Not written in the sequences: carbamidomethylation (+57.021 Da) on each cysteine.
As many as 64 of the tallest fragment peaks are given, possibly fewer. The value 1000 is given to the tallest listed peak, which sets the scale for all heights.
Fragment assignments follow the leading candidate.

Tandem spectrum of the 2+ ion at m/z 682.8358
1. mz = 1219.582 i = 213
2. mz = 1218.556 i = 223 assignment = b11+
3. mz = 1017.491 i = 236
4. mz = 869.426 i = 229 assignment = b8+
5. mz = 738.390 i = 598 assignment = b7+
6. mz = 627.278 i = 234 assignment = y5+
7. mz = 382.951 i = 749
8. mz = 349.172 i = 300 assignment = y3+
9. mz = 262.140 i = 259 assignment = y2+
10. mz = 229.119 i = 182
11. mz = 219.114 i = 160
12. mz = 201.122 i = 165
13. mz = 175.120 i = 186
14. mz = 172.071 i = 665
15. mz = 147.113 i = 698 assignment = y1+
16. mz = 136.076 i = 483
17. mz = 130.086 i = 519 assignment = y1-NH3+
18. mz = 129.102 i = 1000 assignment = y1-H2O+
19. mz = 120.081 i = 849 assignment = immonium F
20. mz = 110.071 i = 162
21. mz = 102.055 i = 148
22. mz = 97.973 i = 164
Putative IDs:
1. ALGRPQDMFSDK | good
Molecular formula: C58H93N17O19S
Share of listed intensity explained: 58%
Cleavages seen: 5 of 11
Observed mass: 1363.657 Da

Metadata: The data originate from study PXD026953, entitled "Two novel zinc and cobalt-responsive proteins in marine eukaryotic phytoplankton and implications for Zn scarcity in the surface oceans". Proteolytic enzyme: trypsin. Note that the instrument was Q Exactive.